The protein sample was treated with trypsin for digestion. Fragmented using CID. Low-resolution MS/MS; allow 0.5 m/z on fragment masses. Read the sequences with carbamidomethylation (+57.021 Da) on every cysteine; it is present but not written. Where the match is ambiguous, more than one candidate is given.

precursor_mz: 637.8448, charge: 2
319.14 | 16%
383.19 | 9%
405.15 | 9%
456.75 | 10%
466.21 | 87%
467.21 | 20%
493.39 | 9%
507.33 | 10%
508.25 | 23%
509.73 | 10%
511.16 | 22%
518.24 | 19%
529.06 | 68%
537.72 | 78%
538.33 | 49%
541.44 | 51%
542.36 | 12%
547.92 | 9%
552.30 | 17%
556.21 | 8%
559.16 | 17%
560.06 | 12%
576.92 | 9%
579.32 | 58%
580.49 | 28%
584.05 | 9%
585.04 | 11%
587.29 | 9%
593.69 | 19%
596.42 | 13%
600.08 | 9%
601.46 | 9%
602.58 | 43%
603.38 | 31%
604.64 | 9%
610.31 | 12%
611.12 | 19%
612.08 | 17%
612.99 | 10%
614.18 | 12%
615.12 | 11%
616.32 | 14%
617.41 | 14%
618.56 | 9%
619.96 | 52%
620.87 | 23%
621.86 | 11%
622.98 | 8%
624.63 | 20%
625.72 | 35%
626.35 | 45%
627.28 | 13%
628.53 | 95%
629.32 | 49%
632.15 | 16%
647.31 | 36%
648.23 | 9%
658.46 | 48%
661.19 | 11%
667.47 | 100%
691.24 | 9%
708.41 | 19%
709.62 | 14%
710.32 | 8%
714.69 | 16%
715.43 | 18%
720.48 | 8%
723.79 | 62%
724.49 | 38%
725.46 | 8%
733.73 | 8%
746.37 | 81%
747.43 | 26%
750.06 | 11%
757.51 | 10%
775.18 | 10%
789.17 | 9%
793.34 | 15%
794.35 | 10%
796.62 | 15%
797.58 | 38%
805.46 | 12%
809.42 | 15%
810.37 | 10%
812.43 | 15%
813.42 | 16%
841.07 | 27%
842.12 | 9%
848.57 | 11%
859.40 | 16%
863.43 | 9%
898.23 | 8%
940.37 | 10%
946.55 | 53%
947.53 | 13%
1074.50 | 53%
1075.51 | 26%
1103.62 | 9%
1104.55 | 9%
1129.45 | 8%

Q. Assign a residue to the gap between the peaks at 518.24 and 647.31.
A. The spacing of 129.07 matches glutamate (E), whose residue mass is 129.04.

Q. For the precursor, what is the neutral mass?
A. In daltons, 1273.675, from (m/z − 1.00728) × 2.

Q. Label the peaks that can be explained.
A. y4 518.24, y5 +E 647.31, y6 +V 746.37, y7 +L 859.40, y8 +S 946.55, y9 +Q 1074.50, y9 2+ 537.72, b7 757.51, b6-H2O 610.31, y5 isotope 648.23, y6 isotope 747.43, y8 isotope 947.53, y9 isotope 1075.51

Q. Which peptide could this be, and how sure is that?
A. TVQSLVEELEK
How sure: 0.99
Alternatives: none found

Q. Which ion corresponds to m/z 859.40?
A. The peak at m/z 859.40 comes from y7, that is, the last 7 residues (LVEELEK), charge 1+.

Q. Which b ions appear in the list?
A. b7.

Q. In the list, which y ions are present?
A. y4, y5, y6, y7, y8 and y9.